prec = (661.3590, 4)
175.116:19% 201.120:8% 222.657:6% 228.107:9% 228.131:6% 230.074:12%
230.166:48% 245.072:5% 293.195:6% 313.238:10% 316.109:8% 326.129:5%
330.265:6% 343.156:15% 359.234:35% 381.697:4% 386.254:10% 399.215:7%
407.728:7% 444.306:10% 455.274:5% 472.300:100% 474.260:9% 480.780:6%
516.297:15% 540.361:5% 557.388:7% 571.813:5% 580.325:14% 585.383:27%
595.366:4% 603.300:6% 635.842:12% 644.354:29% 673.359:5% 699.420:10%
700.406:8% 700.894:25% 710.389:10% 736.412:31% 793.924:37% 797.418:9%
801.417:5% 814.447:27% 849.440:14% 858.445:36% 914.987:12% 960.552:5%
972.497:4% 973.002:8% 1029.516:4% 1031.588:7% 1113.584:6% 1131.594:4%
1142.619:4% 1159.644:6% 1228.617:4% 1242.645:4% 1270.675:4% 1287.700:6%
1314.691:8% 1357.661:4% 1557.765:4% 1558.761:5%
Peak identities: y1 (175.116); y3 (359.234); y4 (474.260); y5 (603.300); y6 (960.552); y6(2+) (480.780); y7 (1031.588); y7(2+) (516.297); y8 (1159.644); y8(2+) (580.325); y9 (1287.700); y9(2+) (644.354); y10(2+) (700.894); y11(2+) (736.412); y12(2+) (793.924); y13(2+) (858.445); y14(2+) (914.987); y15(2+) (972.497); y16(2+) (1029.516); b2 (472.300); b3 (585.383); b3(2+) (293.195); b4 (699.420); b5 (814.447); b5(2+) (407.728); y8-17 (1142.619); y8-17(2+) (571.813); y9-17 (1270.675); y9-17(2+) (635.842); y13-18(2+) (849.440); b2-17 (455.274); b5-17(2+) (399.215); b12-18(2+) (797.418); a2 (444.306); a3 (557.388); int LN (228.131); int ND (230.074); int ED (245.072); int EDA (316.109); int LND (343.156); int AK(tmt)ED (673.359); int K(tmt)LND (700.406); cleaved tag (230.166); y15(2+) isotope (973.002)
Best match: NK(tmt)LNDLEDALQQAK(tmt)EDLAR 99%
Modifications: a TMT 6/10/11-plex tag on K2 and a TMT 6/10/11-plex tag on K14
Formula: C107[13C]8H194N30[15N]2O38
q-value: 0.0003
Protein: Keratin, type II cytoskeletal 1 (KRT1, P04264)
Position in protein: 442-460
Taxon: Homo sapiens
Order not fixed by the main ion series: N1-K2, L17-A18

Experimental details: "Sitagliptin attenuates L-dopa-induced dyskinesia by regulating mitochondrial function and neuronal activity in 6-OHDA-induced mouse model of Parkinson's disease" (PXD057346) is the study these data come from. Taxonomy: Mus musculus. Recorded for this sample: run type: fraction series; material: striatum; mixed conditions: vehicle + L-dopa and sitagliptin + L-dopa; fraction: fraction 05. Peptides were produced with trypsin as the protease. Setup: Orbitrap Exploris 240, HCD.